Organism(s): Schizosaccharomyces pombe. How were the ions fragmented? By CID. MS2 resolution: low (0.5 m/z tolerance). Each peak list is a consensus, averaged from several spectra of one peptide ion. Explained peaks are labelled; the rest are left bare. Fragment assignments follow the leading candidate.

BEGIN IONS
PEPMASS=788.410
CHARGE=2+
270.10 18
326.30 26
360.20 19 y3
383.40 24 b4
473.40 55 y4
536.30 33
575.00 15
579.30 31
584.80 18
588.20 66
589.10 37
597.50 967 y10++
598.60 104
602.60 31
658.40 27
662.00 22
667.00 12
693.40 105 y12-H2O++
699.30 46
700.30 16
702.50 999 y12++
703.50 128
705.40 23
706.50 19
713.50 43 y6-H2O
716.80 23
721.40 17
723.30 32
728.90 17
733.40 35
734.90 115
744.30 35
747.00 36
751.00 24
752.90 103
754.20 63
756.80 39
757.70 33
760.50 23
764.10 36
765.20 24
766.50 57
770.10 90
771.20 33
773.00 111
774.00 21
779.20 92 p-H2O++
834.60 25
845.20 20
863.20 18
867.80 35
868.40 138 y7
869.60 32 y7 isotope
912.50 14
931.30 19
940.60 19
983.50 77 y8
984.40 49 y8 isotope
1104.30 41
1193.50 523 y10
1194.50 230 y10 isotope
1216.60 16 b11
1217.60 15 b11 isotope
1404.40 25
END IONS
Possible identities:
  TAPIPLDHEELGQR (0.99)
Bonds covered: 6 of 13
Protein: DNA-directed RNA polymerase II subunit RPB2 (rpb2, Q02061)